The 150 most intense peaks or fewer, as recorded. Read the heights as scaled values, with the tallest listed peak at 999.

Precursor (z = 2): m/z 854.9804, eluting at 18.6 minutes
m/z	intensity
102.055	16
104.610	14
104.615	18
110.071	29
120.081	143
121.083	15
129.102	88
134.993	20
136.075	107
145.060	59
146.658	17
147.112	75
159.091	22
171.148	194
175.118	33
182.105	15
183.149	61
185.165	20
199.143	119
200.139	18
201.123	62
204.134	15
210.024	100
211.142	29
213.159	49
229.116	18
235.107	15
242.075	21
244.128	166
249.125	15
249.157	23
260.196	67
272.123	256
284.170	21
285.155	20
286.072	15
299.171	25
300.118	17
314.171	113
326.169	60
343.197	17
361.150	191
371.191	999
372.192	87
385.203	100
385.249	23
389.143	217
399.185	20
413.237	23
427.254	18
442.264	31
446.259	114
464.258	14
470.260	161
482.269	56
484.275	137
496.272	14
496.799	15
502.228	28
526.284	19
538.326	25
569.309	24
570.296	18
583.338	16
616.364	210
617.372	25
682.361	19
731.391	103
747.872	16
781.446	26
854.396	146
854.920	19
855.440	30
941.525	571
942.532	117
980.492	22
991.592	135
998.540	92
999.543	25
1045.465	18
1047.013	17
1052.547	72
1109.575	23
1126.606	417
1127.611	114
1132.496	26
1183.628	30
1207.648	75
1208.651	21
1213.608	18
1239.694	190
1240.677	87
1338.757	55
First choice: VVD(+57.02)VLGQPIDGLGELK
Conf.: 70%
Other contenders: (+57.02)-VVDVLGQPIDGLGELK 20%
Too few site-determining ions to place the modification firmly.
Organism: Dictyostelium discoideum; Measured neutral mass: 1707.946 Da
Peaks accounted for for the leading candidate:
m/z 147.112: y1
m/z 260.196: y2
m/z 446.259: y4
m/z 616.364: y6
m/z 731.391: y7
m/z 941.525: y9
m/z 1126.606: y11
m/z 1239.694: y12
m/z 1338.757: y13
m/z 199.143: b2
m/z 371.191: b3
m/z 470.260: b4
m/z 583.338: b5
m/z 129.102: y1-H2O
m/z 1109.575: y11-NH3
m/z 171.148: a2
m/z 343.197: a3
m/z 442.264: a4
m/z 183.149: int. PI-CO
m/z 185.165: int. VL-CO
m/z 201.123: int. ID-CO
m/z 211.142: int. PI
m/z 213.159: int. VL
m/z 229.116: int. ID
m/z 244.128: int. VD(+57.02)-CO
m/z 272.123: int. VD(+57.02)
m/z 299.171: int. LGQ
m/z 326.169: int. PID
m/z 413.237: int. LGEL
m/z 484.275: int. VD(+57.02)VL
m/z 496.272: int. PIDGL
m/z 102.055: imm(E)
m/z 372.192: b3 isotope
m/z 617.372: y6 isotope
m/z 942.532: y9 isotope
m/z 1127.611: y11 isotope

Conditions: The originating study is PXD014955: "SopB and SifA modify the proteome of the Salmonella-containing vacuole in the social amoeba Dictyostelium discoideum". The study covers Dictyostelium discoideum and Salmonella enterica subsp. enterica serovar Typhimurium str. 14028S. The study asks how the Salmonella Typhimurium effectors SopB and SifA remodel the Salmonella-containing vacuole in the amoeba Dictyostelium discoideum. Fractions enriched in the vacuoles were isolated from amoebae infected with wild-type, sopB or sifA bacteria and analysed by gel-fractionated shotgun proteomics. Recorded for this sample: fraction: gel slice 5. Proteolytic enzyme: trypsin. The peptide ions were fragmented by HCD; the mass spectrometer was Q Exactive.